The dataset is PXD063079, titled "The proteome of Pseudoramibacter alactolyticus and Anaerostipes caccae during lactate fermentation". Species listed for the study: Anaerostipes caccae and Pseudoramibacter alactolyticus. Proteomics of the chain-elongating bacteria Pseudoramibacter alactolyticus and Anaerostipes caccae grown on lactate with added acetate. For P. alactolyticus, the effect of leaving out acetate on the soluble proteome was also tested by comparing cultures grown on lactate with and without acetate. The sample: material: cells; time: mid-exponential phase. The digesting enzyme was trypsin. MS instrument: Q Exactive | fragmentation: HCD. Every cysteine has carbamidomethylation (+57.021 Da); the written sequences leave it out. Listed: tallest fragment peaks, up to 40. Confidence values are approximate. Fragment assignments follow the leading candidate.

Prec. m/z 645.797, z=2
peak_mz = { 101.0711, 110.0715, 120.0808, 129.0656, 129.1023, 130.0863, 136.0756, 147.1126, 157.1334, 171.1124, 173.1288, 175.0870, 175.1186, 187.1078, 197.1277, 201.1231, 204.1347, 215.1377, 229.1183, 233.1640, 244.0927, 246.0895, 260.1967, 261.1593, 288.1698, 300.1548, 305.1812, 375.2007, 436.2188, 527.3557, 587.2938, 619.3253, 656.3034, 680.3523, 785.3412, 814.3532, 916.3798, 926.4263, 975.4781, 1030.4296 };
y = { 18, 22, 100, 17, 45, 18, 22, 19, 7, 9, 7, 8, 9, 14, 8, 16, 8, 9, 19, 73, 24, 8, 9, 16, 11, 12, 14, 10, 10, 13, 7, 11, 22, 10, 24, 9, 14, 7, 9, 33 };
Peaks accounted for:
147.11 y1 +K
204.13 y2 +G
305.18 y3 +T
436.22 y4 +M
656.30 y6 +GY
785.34 y7 +E
916.38 y8 +M
1030.43 y9 +N
261.16 b2 +FI
375.20 b3 +N
129.10 y1-18
130.09 y1-17
187.11 y2-17
233.16 a2
246.09 internal NM
120.08 immonium F
136.08 immonium Y
What it could be:
- FINMEGYMTGK | 0.99
Molecular formula: C57H87N13O17S2 | Intensity explained: 62% | Backbone bonds with an ion: 8 of 10 | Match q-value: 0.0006 | Organism: Pseudoramibacter alactolyticus